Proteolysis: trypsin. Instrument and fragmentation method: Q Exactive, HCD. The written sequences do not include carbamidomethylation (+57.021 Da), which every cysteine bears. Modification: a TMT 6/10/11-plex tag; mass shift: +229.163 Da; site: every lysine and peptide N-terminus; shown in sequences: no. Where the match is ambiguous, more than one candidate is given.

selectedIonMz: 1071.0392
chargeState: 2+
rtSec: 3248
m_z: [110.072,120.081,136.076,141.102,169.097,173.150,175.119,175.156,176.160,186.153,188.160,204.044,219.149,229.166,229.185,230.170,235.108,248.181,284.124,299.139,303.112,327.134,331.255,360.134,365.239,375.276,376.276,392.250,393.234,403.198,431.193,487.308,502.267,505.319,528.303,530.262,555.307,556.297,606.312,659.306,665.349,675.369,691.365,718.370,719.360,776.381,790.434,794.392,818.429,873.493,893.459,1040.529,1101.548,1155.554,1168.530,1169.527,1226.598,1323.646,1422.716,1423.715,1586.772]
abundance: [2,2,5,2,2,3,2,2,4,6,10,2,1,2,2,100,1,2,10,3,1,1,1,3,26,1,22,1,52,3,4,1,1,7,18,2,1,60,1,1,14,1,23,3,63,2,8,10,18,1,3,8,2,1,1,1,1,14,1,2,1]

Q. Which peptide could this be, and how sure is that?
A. YYYVPADFVECEK (0.99)

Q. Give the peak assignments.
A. 376.276 = y1, 505.319 = y2, 665.349 = y3, 794.392 = y4, 893.459 = y5, 1040.529 = y6, 1155.554 = y7, 1226.598 = y8, 1323.646 = y9, 1422.716 = y10, 393.234 = b1, 556.297 = b2, 719.360 = b3, 818.429 = b4, 1101.548 = b7, 487.308 = y2-H2O, 776.381 = y4-H2O, 365.239 = a1, 528.303 = a2, 691.365 = a3, 790.434 = a4, 141.102 = internal PA-CO, 169.097 = internal PA, 284.124 = internal PAD, 299.139 = internal YY-CO, 327.134 = internal YY, 431.193 = internal PADF, 530.262 = internal PADFV, 659.306 = internal PADFVE, 120.081 = imm. F, 136.076 = imm. Y, 230.170 = intact tag

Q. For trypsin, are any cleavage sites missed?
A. No missed cleavages.